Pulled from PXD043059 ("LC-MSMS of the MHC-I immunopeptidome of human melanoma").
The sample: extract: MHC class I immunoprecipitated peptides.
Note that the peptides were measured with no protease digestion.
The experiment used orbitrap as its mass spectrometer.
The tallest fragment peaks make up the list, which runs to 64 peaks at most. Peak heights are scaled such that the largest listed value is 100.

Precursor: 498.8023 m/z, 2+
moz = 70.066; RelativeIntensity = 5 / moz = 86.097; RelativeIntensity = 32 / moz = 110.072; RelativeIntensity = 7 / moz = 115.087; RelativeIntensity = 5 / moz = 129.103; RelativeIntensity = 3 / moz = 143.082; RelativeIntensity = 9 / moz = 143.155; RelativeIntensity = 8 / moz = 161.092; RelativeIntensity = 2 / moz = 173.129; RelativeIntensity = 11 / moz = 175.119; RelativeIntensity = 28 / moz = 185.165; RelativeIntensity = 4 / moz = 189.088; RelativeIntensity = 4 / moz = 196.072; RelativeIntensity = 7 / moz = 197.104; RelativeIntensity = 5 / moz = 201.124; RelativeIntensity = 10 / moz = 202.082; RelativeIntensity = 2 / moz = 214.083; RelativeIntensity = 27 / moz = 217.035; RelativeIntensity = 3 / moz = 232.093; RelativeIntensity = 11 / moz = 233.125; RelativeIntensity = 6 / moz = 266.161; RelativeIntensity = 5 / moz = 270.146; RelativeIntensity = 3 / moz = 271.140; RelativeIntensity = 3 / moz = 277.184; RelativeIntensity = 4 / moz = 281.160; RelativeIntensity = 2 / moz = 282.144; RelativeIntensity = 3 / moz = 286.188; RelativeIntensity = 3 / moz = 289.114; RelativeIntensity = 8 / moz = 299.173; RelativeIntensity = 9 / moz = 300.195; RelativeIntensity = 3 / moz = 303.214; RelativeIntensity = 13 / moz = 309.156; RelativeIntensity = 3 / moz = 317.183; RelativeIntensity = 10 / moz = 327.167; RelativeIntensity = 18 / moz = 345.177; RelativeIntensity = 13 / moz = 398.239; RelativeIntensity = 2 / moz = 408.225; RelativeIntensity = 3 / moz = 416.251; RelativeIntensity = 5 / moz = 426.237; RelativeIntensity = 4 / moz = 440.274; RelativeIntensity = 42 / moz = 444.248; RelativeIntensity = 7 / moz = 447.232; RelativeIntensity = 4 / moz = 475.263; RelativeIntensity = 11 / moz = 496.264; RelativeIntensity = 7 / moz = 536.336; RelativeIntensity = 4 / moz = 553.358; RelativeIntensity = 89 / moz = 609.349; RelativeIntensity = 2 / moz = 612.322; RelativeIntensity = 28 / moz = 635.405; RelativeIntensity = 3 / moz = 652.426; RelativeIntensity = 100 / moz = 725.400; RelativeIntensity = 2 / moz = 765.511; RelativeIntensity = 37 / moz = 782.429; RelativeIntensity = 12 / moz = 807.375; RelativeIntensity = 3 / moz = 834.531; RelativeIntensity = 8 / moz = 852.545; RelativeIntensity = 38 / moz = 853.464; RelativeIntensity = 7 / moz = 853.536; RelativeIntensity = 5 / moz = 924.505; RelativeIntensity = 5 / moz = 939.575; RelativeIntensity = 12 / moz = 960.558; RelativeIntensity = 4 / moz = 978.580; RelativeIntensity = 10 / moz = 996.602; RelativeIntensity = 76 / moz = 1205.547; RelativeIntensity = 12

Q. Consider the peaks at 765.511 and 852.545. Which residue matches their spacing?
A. Spacing 87.034 -> serine (S), residue mass 87.032.

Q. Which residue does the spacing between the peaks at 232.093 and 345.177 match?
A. Gap: 113.084 | Match: leucine or isoleucine (L/I) | Residue mass: 113.084

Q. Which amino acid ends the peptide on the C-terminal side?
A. R, arginine.

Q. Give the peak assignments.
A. 86.097 is L/I immonium | 110.072 is H immonium | 173.129 is internal-SL-CO | 175.119 is y1 | 201.124 is internal-SL | 214.083 is b3-H2O | 232.093 is b3 | 266.161 is internal-HK | 277.184 is y4++ | 286.188 is y2-NH3 | 303.214 is y2 | 317.183 is a4 | 327.167 is b4-H2O | 345.177 is b4 | 416.251 is a5 | 426.237 is b5-H2O | 440.274 is y3 | 444.248 is b5 | 536.336 is y4-NH3 | 553.358 is y4 | 635.405 is y5-NH3 | 652.426 is y5 | 765.511 is y6 | 834.531 is y7-H2O | 852.545 is y7 | 939.575 is y8 | 996.602 is precursor

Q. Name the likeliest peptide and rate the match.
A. GSSLVIHKR (near certain)

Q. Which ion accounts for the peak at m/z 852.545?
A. m/z 852.545 corresponds to y7, i.e. the last 7 residues (SLVIHKR), charge 1+.

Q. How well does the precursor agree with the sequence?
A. Error in ppm: +2.4 (calculated m/z 498.8011).

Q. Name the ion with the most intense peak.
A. The peak at m/z 652.426 belongs to y5, i.e. the last 5 residues (VIHKR), charge 1+.

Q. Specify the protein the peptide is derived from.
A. Zinc finger protein 331 (ZNF331, Q9NQX6), residues 199 to 207.